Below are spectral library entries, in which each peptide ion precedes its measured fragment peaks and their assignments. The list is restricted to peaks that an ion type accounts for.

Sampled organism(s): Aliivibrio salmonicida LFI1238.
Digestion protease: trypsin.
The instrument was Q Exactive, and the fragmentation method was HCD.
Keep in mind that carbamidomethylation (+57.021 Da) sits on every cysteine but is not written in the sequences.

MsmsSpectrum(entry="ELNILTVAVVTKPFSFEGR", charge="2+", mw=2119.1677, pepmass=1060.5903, x=[171.113,173.129,175.119,183.113,200.139,201.123,215.139,217.134,225.123,227.175,228.134,230.150,232.140,243.134,245.128,272.160,339.166,341.218,357.177,371.229,385.244,442.266,452.250,470.261,583.345,595.284,666.382,684.391,765.451,822.379,836.487,839.404,854.499,967.501,1068.547,1167.616,1266.685,1337.722,1436.791,1537.838,1650.923], i=[69,65,103,79,250,105,267,60,252,56,302,62,208,303,59,69,659,183,1000,77,54,249,172,405,99,56,126,73,112,59,90,697,66,236,538,661,501,902,362,599,294], label=["internal VA","internal TV-CO","y1","internal TV-H2O","internal LN-CO","internal TV","a2","internal PF-CO","b2-H2O","internal IL","internal LN","internal TK","y2","b2","internal PF","internal TVA","b3-H2O","internal LNI","b3","internal TVAV","internal LTVA","a4","b4-H2O","b4","b5","y5","b6-H2O","b6","b7-H2O","y7-NH3","b8-H2O","y7","b8","y8","y9","y10","y11","y12","y13","y14","y15"])
Assignment confidence: high

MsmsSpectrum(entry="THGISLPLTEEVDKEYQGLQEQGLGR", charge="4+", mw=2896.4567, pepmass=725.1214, x=[232.140,239.114,296.135,349.150,353.697,385.199,402.246,409.220,478.241,496.250,513.275,530.304,591.325,609.335,659.346,769.395,770.379,787.405,819.474,908.447,957.512,1248.638], i=[355,387,220,123,262,155,543,196,211,201,118,437,450,1000,755,127,248,699,233,362,406,114], label=["y2","b2","b3","internal YQG","b7^2","y7-H2O^2","y4","b4","b5-H2O","b5","y5-NH3","y5","b6-H2O","b6","y6","y7-H2O","y7-NH3","y7","b8","b25^3","y9","y11"])
Assignment confidence: high